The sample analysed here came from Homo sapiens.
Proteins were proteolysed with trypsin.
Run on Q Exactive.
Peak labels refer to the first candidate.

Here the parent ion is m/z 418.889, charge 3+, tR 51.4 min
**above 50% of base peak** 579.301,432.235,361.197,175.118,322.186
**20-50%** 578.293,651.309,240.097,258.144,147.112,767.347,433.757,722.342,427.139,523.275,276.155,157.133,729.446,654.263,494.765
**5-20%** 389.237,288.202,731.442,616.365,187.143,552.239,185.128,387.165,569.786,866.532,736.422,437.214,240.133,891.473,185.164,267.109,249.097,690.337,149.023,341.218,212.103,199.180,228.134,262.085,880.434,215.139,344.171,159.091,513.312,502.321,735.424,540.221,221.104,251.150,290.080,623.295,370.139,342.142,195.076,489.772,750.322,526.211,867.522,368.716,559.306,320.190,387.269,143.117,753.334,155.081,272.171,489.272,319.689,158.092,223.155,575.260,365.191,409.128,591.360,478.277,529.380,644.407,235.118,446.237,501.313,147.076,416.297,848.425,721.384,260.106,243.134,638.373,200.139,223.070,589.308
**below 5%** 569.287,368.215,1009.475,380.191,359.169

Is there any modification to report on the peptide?
Yes, the following: carbamidomethylation on C2.

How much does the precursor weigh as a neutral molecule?
Mass (neutral) 1253.645 Da, computed as (m/z − 1.00728) × 3.

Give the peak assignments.
- 147.112: y1
- 276.155: y2
- 389.237: y3
- 502.321: y4
- 616.365: y5
- 729.446: y6
- 433.757: y7 2+
- 578.293: y9 2+
- 260.106: b2
- 526.211: b4
- 753.334: b6
- 258.144: y2-H2O
- 489.272: y8-H2O 2+
- 569.287: y9-H2O 2+
- 569.786: y9-NH3 2+
- 489.772: y8-H2O 2+ iso1

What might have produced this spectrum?
- VC[+57.0215]EHLNLLEK (99%)